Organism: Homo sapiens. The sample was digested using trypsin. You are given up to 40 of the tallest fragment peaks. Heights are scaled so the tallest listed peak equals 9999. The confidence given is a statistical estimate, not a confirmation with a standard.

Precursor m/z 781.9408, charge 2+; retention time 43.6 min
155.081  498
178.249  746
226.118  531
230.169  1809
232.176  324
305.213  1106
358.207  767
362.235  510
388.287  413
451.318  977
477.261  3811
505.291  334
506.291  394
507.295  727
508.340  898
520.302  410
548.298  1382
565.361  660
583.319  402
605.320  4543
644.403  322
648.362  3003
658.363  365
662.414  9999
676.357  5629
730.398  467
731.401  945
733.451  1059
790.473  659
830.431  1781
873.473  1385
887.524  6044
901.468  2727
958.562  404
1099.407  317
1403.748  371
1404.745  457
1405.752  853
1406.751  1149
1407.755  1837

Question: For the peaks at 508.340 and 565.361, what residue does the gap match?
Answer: Subtraction gives 57.021, which matches the residue mass of glycine (G) (57.021).

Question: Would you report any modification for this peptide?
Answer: Yes, a TMTpro tag on the N-terminus and a TMTpro tag on K12.

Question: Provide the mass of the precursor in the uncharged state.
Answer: The expression (m/z − 1.00728) × 2 evaluates to 1561.867 Da.

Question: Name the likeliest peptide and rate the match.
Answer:
1) [+304.2071]-GDAGAPGAPGGK[+304.2071] [99%]

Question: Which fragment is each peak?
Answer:
  451.318 y_1 +K[+304.2071]
  508.340 y_2 +G
  565.361 y_3 +G
  662.414 y_4 +P
  733.451 y_5 +A
  790.473 y_6 +G
  887.524 y_7 +P
  958.562 y_8 +A
  362.235 b_1 +[+304.2071]-G
  477.261 b_2 +D
  548.298 b_3 +A
  605.320 b_4 +G
  676.357 b_5 +A
  830.431 b_7 +PG
  901.468 b_8 +A
  644.403 y_4-H2O
  520.302 a_3
  648.362 a_5
  873.473 a_8
  155.081 PG internal
  226.118 GAP internal
  305.213 tag ion

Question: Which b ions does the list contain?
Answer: b1, b2, b3, b4, b5, b7 and b8.

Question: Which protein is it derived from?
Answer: Collagen alpha-1(III) chain (COL3A1, P02461), residues 663 to 674.

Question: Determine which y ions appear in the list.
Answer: y1, y2, y3, y4, y5, y6, y7 and y8.